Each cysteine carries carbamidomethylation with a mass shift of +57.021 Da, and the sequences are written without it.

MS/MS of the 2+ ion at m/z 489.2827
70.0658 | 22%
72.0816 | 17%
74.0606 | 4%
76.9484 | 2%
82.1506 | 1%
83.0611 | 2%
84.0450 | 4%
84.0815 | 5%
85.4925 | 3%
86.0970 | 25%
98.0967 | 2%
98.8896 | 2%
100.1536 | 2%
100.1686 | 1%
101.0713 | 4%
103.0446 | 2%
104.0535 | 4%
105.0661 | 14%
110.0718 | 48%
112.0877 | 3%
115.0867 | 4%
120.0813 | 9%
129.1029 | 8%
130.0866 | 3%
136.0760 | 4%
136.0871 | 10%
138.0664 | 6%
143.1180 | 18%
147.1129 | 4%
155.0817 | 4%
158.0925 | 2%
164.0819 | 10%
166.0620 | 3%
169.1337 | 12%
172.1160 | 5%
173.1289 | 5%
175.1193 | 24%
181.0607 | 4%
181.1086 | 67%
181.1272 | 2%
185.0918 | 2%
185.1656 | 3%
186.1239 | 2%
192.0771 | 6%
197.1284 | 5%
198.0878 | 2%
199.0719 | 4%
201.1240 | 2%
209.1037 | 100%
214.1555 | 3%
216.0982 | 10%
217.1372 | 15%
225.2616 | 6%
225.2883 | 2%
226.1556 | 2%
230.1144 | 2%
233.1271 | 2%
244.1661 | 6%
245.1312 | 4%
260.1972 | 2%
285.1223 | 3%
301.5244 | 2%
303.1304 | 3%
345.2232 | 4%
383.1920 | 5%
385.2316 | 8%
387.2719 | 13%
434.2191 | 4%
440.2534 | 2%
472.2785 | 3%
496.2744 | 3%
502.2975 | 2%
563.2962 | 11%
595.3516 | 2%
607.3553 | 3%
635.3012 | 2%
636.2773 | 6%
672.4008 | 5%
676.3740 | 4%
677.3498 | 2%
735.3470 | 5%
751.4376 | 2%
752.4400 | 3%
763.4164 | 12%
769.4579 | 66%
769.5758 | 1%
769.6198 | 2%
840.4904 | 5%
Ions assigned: {"175.1193": "y1 +R", "387.2719": "y3 +LV", "502.2975": "y4 +D", "672.4008": "y6 +GL", "769.4579": "y7 +P", "385.2316": "y7++", "840.4904": "y8 +A", "209.1037": "b2 +HA", "158.0925": "y1-NH3", "751.4376": "y7-H2O", "181.1086": "a2", "155.0817": "PG internal", "383.1920": "PGLD internal", "496.2744": "PGLDL internal", "70.0658": "immonium P", "72.0816": "immonium V", "86.0970": "immonium L/I", "110.0718": "immonium H", "112.0877": "immonium R-NH3"}
Putative IDs: {"HAPGLDLVR": "very high"}
Modified residues: none
Theoretical neutral mass: 976.5454 Da
Intensity explained: 58%
Bonds covered: 6 of 8
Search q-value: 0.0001

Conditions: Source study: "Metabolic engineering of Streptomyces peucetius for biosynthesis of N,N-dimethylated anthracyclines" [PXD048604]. The sample is from Streptomyces peucetius subsp. caesius. Proteins were digested with trypsin. Instrument and fragmentation method: Q Exactive HF, HCD.